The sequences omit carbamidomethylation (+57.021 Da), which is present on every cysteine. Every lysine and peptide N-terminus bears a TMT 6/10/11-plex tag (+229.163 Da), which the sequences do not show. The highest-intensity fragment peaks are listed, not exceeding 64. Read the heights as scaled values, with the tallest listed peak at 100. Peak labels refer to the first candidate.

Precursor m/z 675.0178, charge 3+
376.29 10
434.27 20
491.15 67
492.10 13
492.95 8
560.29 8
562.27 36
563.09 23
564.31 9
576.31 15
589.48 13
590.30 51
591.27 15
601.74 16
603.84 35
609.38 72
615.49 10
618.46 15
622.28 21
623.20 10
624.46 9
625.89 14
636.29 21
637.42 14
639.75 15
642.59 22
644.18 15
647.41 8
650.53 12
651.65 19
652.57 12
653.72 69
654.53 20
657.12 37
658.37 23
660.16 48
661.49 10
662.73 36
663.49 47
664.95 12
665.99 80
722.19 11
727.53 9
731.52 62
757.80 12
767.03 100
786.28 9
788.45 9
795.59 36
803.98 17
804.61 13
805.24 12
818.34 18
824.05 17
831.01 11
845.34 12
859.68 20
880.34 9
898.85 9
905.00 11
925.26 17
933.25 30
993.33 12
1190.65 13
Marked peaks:
434.27,y4
491.15,y5
562.27,y6
788.45,y8
845.34,y9
636.29,b3
804.61,b5
618.46,b10(2+)
731.52,b12(2+)
767.03,b13(2+)
795.59,b14(2+)
859.68,b16(2+)
925.26,b17(2+)
609.38,b10-H2O(2+)
665.99,b11-H2O(2+)
824.05,y17(2+) or b15(2+)
492.10,y5 iso1
Call: FMQPASEGTGIIAGGAMR
ID confidence: 90%
PTMs: only the fixed ones
Formula: C84[13C]4H144N23[15N]O26S2
Explained intensity: 41%
Bond coverage: 9 of 17
Protein match: Small ribosomal subunit protein uS5 (rpsE, P0A7W3)
Location: 95-112
Order not fixed by the main ion series: F1-Q3, P4-A5, S6-T9, G15-A16

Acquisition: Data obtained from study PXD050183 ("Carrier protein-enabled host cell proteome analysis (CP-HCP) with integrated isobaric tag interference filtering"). organism=Escherichia coli. Sample details: strain: DH5-alpha; material: cell lysate digest; medium: LB broth. For digestion, trypsin was used. The fragmentation method was CID, and the measurements were made on Orbitrap Fusion. MS2 resolution: low (0.5 m/z tolerance).